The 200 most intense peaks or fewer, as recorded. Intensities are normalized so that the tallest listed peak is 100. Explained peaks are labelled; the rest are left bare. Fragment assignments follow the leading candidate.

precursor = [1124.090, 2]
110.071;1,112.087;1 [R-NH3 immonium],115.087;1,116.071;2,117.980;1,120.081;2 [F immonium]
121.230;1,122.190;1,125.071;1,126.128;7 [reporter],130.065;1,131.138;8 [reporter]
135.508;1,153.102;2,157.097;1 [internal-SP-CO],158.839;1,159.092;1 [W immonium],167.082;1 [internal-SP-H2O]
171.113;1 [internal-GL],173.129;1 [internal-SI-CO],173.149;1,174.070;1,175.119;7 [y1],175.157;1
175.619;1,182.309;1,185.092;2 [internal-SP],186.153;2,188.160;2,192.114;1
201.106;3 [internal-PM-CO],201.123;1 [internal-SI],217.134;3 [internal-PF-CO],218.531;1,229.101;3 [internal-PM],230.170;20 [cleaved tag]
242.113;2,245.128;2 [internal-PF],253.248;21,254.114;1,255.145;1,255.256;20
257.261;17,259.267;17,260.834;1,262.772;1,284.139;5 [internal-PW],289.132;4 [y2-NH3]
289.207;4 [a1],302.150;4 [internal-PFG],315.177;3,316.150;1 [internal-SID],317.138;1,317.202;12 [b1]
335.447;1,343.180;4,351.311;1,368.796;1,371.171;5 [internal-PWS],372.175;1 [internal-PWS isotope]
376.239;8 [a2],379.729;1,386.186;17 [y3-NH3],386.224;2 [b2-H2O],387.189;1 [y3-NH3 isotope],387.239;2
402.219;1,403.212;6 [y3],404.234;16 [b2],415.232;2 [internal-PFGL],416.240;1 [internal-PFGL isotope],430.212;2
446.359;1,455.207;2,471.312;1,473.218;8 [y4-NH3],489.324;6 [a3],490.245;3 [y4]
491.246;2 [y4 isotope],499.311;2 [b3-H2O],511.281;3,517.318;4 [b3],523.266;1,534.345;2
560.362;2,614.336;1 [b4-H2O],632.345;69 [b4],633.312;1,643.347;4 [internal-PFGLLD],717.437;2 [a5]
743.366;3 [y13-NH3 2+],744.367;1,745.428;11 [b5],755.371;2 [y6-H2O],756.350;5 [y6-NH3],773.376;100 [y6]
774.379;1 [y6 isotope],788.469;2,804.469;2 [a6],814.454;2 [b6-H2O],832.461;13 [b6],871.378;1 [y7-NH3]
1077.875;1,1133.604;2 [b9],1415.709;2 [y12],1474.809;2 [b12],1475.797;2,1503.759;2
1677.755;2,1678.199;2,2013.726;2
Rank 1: (tmt)-SSIDISPFGLLDPWSPMR
Assignment confidence: almost certain
Theoretical neutral mass: 2246.1608 Da | Intensity explained: 74% | Bonds covered: 11 of 17 | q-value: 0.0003 | Measured neutral mass: 2246.165 Da

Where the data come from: Taxon: Lathyrus oleraceus subsp. oleraceus. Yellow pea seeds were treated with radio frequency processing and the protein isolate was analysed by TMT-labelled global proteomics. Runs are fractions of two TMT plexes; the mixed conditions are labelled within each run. Experimental condition: material: seed protein isolate. The protein sample was treated with trypsin for digestion. Spectra from Q Exactive.